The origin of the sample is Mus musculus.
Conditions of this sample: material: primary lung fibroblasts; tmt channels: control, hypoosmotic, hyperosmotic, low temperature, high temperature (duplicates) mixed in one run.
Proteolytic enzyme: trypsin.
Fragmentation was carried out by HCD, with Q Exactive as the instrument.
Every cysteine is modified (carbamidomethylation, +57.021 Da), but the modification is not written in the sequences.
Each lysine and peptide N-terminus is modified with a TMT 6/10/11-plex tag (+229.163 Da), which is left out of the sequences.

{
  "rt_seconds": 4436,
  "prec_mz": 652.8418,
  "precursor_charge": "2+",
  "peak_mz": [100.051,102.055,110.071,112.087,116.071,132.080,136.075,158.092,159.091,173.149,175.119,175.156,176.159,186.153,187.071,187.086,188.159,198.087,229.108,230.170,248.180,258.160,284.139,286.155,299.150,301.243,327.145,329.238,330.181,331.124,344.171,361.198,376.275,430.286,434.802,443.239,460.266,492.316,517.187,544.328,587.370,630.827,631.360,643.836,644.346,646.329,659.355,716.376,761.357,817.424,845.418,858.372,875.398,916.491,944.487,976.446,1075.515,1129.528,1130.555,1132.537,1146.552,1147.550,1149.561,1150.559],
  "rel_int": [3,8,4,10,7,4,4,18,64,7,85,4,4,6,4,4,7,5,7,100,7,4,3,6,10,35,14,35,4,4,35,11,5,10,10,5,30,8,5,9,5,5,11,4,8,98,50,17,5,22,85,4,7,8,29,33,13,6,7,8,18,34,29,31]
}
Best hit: VTNDGEVWR - firm, 99%
PTMs: only the fixed ones; Chemical formula: C54[13C]4H90N15[15N]O18; Theoretical neutral mass: 1303.6724 Da; Error: -2.5 ppm; Intensity explained: 75%; Protein match: Tetratricopeptide repeat protein 27 (Ttc27, Q8CD92); Position in protein: 709-717; Measured neutral mass: 1303.669 Da; Stretches of unproven order: none
Ion assignments: 230.170 whole tag, 646.329 y5, 845.418 b6, 175.119 y1, 159.091 immonium W, 659.355 b4, 329.238 b1, 301.243 a1, 344.171 y2-NH3, 976.446 y8, 460.266 y3, 944.487 b7, 817.424 a6, 158.092 y1-NH3, 716.376 b5, 631.360 a4, 361.198 y2, 430.286 b2, 112.087 immonium R-NH3, 544.328 b3, 916.491 a7, 102.055 immonium E, 1130.555 b8, 875.398 y7, 286.155 y4-H2O 2+, 761.357 y6, 443.239 y3-NH3, 331.124 int. TND, 187.071 int. GE, 643.836 prec-H2O 2+, 858.372 y7-NH3